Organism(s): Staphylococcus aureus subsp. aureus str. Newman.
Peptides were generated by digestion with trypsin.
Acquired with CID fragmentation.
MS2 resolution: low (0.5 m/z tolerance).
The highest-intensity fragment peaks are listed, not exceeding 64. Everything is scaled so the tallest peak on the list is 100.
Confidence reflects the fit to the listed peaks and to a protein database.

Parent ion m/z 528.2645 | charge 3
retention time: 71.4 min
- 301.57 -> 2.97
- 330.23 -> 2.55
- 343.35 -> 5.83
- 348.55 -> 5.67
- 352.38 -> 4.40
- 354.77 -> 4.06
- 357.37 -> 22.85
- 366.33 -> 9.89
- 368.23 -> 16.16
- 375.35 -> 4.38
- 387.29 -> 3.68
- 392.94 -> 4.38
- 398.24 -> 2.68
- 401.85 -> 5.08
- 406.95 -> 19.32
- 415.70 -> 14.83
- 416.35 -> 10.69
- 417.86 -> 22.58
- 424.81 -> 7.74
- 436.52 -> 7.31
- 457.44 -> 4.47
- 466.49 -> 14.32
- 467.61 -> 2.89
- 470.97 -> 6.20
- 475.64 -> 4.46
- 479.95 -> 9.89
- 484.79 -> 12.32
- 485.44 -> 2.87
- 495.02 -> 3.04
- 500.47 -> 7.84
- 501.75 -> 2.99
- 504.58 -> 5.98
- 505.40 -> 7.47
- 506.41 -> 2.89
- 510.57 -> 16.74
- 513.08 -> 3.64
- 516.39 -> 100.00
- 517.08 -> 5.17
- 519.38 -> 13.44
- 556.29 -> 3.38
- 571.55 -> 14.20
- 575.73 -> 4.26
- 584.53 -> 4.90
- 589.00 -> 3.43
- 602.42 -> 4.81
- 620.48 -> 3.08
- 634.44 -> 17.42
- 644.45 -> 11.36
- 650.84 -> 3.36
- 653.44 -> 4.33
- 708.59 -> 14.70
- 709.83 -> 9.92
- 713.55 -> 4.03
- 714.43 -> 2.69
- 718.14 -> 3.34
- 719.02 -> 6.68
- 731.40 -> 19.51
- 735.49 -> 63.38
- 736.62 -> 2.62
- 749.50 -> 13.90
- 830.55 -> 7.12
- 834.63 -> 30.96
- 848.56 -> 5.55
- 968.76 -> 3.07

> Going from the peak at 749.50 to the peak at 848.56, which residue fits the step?
The gap is 99.06, which matches valine (V), residue mass 99.07.

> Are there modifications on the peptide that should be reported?
No, nothing to report.

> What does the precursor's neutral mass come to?
Take the m/z, subtract 1.00728, multiply what remains by 3, and you get 1581.772 Da.

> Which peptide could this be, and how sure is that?
EKFNTEVTENLMK [confident, 99%]

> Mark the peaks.
ion	m/z
b6-H2O 2+	366.33
y6 2+	368.23
b6 2+	375.35
b3-H2O	387.29
y7 2+	417.86
b7 2+	424.81
b8-H2O 2+	466.49
y4	505.40
y4 13C	506.41
b4	519.38
b5-H2O	602.42
b5	620.48
y5	634.44
b11-H2O 2+	644.45
b11 2+	653.44
b6-H2O	731.40
y6	735.49
y6 13C	736.62
b6	749.50
b7-H2O	830.55
y7	834.63
b7	848.56

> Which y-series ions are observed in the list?
y4, y5, y6 and y7.

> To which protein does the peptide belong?
Large ribosomal subunit protein uL5 (rplE, A6QJ80), residues 6 to 18.

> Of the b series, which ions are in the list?
b4, b5, b6, b7 and b11.